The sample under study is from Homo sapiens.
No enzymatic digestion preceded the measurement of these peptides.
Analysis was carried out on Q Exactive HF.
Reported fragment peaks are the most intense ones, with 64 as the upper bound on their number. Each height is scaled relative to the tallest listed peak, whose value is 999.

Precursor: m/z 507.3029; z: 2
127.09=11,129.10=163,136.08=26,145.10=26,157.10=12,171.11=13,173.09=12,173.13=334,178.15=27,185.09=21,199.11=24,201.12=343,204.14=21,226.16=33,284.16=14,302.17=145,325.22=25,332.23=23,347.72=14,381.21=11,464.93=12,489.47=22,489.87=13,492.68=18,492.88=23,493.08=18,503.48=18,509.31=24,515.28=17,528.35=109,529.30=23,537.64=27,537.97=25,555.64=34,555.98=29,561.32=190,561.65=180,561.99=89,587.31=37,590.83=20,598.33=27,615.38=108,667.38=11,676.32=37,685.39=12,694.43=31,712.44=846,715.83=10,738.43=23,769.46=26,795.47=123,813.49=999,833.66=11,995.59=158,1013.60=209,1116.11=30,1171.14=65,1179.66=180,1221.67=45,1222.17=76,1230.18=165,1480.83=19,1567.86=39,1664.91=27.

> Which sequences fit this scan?
1) TVTPSPVKGK - 0.99

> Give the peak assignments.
{"129.10": "y1-H2O", "157.10": "int(PS-CO)", "171.11": "int(TP-CO)", "173.13": "a2", "185.09": "int(PS)", "199.11": "int(TP)", "201.12": "b2", "204.14": "y2", "284.16": "b3-H2O", "302.17": "b3", "325.22": "int(PVK)", "332.23": "y3", "347.72": "y7-H2O²⁺", "381.21": "b4-H2O", "509.31": "int(PSPVK)", "528.35": "y5", "615.38": "y6", "694.43": "y7-H2O", "712.44": "y7", "795.47": "y8-H2O", "813.49": "y8", "1013.60": "parent"}